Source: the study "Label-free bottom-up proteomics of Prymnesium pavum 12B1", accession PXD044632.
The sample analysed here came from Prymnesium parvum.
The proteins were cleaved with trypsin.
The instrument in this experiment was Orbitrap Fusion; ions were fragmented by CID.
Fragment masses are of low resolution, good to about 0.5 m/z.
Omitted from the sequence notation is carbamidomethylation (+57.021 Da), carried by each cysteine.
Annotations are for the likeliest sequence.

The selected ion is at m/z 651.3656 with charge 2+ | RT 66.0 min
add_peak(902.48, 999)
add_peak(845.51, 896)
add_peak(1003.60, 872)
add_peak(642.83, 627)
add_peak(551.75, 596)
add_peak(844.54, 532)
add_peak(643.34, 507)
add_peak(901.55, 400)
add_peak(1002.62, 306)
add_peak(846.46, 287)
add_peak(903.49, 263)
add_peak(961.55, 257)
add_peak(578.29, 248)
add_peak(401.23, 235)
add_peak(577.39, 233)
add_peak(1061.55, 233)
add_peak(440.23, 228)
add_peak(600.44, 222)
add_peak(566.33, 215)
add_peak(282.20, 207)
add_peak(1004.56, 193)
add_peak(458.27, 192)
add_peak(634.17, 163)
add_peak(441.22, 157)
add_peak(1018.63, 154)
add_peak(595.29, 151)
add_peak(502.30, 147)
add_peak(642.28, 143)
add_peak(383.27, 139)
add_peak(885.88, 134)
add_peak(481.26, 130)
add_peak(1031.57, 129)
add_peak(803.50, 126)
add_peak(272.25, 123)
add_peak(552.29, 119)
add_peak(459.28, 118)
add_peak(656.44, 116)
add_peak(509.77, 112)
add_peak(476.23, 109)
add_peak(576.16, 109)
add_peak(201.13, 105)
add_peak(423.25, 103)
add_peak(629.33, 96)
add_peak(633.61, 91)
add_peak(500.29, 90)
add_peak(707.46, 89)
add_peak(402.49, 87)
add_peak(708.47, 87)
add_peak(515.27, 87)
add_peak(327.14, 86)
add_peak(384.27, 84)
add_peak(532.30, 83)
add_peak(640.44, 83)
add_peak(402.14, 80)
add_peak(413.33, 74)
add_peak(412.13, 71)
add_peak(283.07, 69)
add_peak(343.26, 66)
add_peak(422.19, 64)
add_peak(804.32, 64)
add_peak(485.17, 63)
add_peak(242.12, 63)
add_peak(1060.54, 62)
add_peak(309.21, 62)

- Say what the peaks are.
  201.13 = b2, 272.25 = a3, 282.20 = b3-H2O, 383.27 = b4-H2O, 401.23 = b4, 402.14 = b4 isotope, 440.23 = b5-H2O, 458.27 = b5, 476.23 = y4, 551.75 = y11 2+, 577.39 = y5, 642.83 = p-H2O 2+, 643.34 = p-NH3 2+, 707.46 = b8-H2O, 844.54 = y8, 901.55 = y9, 1002.62 = y10

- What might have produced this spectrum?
  LSVTGPGITETVK (almost certain, 99%)

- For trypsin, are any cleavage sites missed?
  Missed cleavages: none.

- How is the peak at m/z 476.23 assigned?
  The peak at m/z 476.23 belongs to y4, i.e. the last 4 residues (ETVK), charge 1+.

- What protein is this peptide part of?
  Succinate dehydrogenase [ubiquinone] cytochrome b small subunit (AB1Y20_009738, A0AB34K567), residues 120 to 132.